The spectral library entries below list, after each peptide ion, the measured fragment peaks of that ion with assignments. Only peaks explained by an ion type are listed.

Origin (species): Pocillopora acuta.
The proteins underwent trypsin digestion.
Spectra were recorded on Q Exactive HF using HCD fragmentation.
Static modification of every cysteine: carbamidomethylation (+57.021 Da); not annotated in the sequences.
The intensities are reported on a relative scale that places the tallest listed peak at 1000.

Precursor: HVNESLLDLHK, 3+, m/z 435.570
102.0554[248] = imm E; 110.0714[1000] = imm H; 129.1023[529] = y1-H2O; 130.0865[163] = y1-NH3
147.1130[182] = y1; 173.1282[228] = internal SL-CO; 201.1236[161] = internal SL; 209.1393[117] = a2
237.1342[237] = b2; 251.1510[145] = internal LH; 275.1238[127] = b5-H2O^2; 284.1718[313] = y2
333.1680[139] = b3-H2O; 366.1787[134] = internal DLH; 397.2559[190] = y3; 480.2177[321] = b4
512.2812[375] = y4; 549.2397[336] = b5-H2O; 567.2524[380] = b5; 625.3658[375] = y5
662.3275[157] = b6-H2O; 680.3345[115] = b6
Confidence: almost certain, 99%

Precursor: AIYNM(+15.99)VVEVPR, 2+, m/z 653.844
136.0757[1000] = imm Y; 157.1335[532] = a2; 175.1188[188] = y1; 185.1283[219] = b2
201.1232[416] = internal VE-CO; 229.1177[154] = internal VE; 272.1716[478] = y2; 278.1129[181] = internal YN
371.2397[209] = y3; 425.1478[139] = internal YNM(+15.99); 500.2839[358] = y4; 599.3515[620] = y5
698.4219[478] = y6; 781.4604[186] = y7-CH4SO; 845.4509[214] = y7; 895.5020[207] = y8-CH4SO
959.4938[232] = y8; 1058.5579[233] = y9-CH4SO; 1122.5604[183] = y9
Confidence: almost certain, 99%

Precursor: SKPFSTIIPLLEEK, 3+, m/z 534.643
120.0809[144] = imm F; 129.1022[190] = y1-H2O; 147.1129[78] = y1; 183.1491[161] = internal IP-CO
211.1442[182] = internal IP; 216.1339[66] = b2; 217.1337[71] = internal PF-CO; 243.1335[60] = internal LE
245.1284[58] = internal PF; 258.1449[64] = y2-H2O; 276.1555[107] = y2; 324.2274[83] = internal IIP
332.1592[82] = internal PFS; 364.7130[297] = y6^2; 372.1774[44] = internal LEE; 387.1867[110] = y3-H2O
405.1966[77] = y3; 433.2086[79] = internal PFST; 453.2705[135] = internal PLLE; 518.2833[250] = y4
546.2930[99] = internal PFSTI; 582.3129[86] = internal PLLEE; 630.3224[117] = b6-H2O; 631.3726[147] = y5
648.3330[141] = b6; 728.4185[1000] = y6; 743.4033[86] = b7-H2O; 744.3977[54] = b7-NH3
761.4183[247] = b7; 841.5045[72] = y7
Confidence: almost certain, 99%